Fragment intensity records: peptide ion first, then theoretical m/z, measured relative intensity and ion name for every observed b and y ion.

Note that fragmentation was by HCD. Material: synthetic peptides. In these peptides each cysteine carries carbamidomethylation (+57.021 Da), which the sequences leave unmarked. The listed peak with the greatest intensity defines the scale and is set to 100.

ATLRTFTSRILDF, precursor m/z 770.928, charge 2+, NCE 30
166.0863   5.0 = y1+
173.0921   2.0 = b2+
281.1132   5.0 = y2+
442.2773   4.0 = b4+
517.7907   8.0 = b9++
543.3250   2.0 = b5+
574.3328   2.0 = b10++
628.3433   2.0 = y10++
630.8748   7.0 = b11++
663.3824   1.0 = y5+
684.8853   2.0 = y11++
688.3882   100.0 = b12++
690.3933   1.0 = b6+
750.4145   2.0 = y6+
791.4410   2.0 = b7+
851.4622   3.0 = y7+
878.4730   1.0 = b8+
998.5306   4.0 = y8+
1099.5782   6.0 = y9+

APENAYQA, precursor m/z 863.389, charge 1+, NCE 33
169.0972   14.0 = b2+
218.1135   14.0 = y2+
298.1397   19.0 = b3+
412.1827   100.0 = b4+
483.2198   91.0 = b5+
646.2831   29.0 = b6+
774.3417   14.0 = b7+
792.3522   13.0 = y7+

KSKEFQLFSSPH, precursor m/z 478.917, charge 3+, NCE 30
156.0768   41.0 = y1+
214.1004   1.0 = y4++
216.1343   12.0 = b2+
253.1295   100.0 = y2+
287.6346   12.0 = y5++
310.6738   8.0 = b5++
340.1616   17.0 = y3+
344.1767   3.0 = y6++
344.2292   2.0 = b3+
374.7030   5.0 = b6++
427.1936   63.0 = y4+
431.2451   7.0 = b7++
504.7793   2.0 = b8++
548.2953   2.0 = b9++
574.2620   83.0 = y5+
610.3090   2.0 = y10++
620.3402   7.0 = b5+
653.8250   15.0 = y11++
687.3461   33.0 = y6+
748.3988   13.0 = b6+
861.4828   6.0 = b7+
962.4730   2.0 = y8+
1091.5156   2.0 = y9+